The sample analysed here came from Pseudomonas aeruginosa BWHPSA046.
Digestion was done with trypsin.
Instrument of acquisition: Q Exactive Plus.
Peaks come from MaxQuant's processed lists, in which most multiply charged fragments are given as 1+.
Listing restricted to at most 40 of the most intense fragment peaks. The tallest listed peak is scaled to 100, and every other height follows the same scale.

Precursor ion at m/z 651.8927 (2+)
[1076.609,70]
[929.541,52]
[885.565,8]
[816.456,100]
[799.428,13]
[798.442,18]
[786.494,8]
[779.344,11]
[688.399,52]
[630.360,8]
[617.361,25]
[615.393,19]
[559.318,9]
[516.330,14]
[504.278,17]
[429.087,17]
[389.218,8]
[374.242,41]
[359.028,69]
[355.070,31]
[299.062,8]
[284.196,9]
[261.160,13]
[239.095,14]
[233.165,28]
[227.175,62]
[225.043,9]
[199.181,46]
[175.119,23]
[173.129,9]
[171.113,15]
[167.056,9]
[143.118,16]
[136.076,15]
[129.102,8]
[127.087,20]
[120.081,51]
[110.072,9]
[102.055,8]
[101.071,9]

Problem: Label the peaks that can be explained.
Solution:
* 175.119 = y1 +R
* 504.278 = y4 +ETV
* 617.361 = y5 +I
* 688.399 = y6 +A
* 816.456 = y7 +Q
* 929.541 = y8 +I
* 1076.609 = y9 +F
* 227.175 = b2 +LL
* 374.242 = b3 +F
* 798.442 = y7-H2O
* 799.428 = y7-NH3
* 199.181 = a2
* 233.165 = int. LF-CO
* 261.160 = int. LF
* 389.218 = int. FIQ
* 101.071 = imm(Q)
* 102.055 = imm(E)
* 120.081 = imm(F)

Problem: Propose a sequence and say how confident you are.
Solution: LLFIQAIETVR - 0.99

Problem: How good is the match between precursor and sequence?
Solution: We calculate m/z 651.8926, so the error is +0.1 ppm.

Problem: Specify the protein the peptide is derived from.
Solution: 3-hydroxyacyl-CoA dehydrogenase (F7O97_16165, A0A643J058), residues 631 to 641 (not unique: other genes encoding it, 8).

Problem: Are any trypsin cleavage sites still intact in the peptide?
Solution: No missed cleavages.